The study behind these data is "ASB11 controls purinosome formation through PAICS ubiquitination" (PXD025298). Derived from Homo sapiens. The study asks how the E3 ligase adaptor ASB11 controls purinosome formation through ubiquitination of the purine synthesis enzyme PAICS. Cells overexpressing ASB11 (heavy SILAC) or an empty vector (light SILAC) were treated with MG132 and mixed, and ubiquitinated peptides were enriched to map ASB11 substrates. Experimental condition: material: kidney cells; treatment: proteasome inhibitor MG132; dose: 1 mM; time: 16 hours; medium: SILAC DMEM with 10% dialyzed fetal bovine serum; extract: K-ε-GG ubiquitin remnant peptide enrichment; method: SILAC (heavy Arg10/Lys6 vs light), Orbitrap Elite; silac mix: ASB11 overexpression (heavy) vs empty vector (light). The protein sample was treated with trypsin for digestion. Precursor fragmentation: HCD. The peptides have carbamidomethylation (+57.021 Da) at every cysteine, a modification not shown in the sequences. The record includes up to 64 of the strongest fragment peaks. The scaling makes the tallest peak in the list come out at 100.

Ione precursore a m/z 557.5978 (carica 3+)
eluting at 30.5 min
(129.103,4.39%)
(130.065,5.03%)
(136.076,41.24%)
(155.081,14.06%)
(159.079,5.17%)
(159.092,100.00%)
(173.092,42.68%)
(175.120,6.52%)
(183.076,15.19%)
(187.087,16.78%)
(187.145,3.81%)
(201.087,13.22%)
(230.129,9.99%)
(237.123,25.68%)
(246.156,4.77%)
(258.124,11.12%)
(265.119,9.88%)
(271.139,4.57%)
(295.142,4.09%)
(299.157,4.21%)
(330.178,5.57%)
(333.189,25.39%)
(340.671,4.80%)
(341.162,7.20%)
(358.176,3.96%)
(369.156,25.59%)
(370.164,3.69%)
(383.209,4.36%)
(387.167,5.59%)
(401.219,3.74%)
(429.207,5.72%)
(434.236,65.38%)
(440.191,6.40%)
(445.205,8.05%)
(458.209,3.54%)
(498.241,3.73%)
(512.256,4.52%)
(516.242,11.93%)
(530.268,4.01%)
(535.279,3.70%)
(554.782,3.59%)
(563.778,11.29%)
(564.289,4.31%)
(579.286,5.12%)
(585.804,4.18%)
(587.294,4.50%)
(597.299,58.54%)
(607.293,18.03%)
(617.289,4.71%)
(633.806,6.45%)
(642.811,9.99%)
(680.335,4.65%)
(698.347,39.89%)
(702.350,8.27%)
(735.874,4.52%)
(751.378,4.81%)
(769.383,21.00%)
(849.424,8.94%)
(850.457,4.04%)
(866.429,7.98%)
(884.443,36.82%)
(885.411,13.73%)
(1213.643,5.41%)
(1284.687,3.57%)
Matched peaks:
136.076 → imm(Y)
159.079 → int AS
159.092 → imm(W)
173.092 → a2
175.120 → y1
183.076 → b2-H2O
201.087 → b2
230.129 → int AW-CO
237.123 → int TY-CO
246.156 → y2
258.124 → int AW
265.119 → int TY
299.157 → y5++
330.178 → int SK(+114.04)
333.189 → y3
340.671 → y6-H2O++
341.162 → y6-NH3++
358.176 → int K(+114.04)D
369.156 → b3-H2O
370.164 → b3-H2O isotope
383.209 → int ASK(+114.04)-H2O
387.167 → b3
401.219 → int ASK(+114.04)
429.207 → int K(+114.04)DA
434.236 → y4
440.191 → b4-H2O
445.205 → int SK(+114.04)D
458.209 → b4
516.242 → int ASK(+114.04)D
563.778 → y9++
564.289 → y9++ isotope
579.286 → y5-H2O
587.294 → int WASK(+114.04)
597.299 → y5
607.293 → y10++
633.806 → y11-H2O++
642.811 → y11++
680.335 → y6-H2O
698.347 → y6
751.378 → y7-H2O
769.383 → y7
Ranking:
  EAWASK(+114.04)DATYTSAR: firm
Calculated monoisotopic mass: 1669.7696 Da; Precursor error: +1.2 ppm; Share of listed intensity explained: 79%; Bond coverage: 11 of 13; Measured neutral mass: 1669.772 Da; Stretches of unproven order: E1-A2, K6-D7